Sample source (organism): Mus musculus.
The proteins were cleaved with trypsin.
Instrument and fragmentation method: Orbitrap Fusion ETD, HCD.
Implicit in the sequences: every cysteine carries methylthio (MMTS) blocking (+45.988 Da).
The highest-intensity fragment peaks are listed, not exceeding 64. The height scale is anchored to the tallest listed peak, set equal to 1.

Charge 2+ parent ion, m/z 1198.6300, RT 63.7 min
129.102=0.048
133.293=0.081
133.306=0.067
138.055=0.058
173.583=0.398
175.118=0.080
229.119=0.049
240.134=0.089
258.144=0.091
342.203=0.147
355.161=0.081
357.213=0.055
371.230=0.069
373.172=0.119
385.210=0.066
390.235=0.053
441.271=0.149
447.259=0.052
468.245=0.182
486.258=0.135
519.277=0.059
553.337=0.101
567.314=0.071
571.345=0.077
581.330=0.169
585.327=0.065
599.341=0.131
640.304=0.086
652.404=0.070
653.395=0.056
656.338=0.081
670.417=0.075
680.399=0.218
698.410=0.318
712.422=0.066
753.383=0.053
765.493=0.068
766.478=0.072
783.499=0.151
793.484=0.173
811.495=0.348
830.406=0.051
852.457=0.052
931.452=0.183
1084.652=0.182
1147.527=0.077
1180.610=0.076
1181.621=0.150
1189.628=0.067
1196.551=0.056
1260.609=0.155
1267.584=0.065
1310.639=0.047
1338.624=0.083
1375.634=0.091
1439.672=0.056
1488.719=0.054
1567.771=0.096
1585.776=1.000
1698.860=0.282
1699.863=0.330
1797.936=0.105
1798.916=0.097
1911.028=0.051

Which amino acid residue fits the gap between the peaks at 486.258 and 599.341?
The spacing comes out at 113.083. That corresponds to leucine or isoleucine (L/I), residue mass 113.084.

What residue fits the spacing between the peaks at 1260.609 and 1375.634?
The gap is 115.025, which matches aspartate (D), residue mass 115.027.

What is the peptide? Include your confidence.
1. EKDILVLPLDLTDTSSHEAATK, 99%

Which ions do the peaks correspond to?
1585.776,y15+
811.495,b7+
1699.863,y16+ iso1
698.410,b6+
1698.860,y16+
680.399,b6-H2O+
931.452,y9+
468.245,b4-H2O+
793.484,b7-H2O+
581.330,b5-H2O+
1260.609,y12+
783.499,a7+
441.271,int DILV
342.203,int DIL
486.258,b4+
599.341,b5+
373.172,b3+
1797.936,y17+
1567.771,y15-H2O+
258.144,b2+
1375.634,y13+
240.134,b2-H2O+
355.161,b3-H2O+
656.338,y6+
1147.527,y11+
571.345,a5+
670.417,a6+
1189.628,prec-H2O++
519.277,y5+
357.213,int KDI
1488.719,y14+
390.235,y4+
830.406,y8+
1911.028,y18+
229.119,int DI
129.102,y1-H2O+

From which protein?
Dehydrogenase/reductase SDR family member 7 (Dhrs7, Q9CXR1), residues 102 to 123.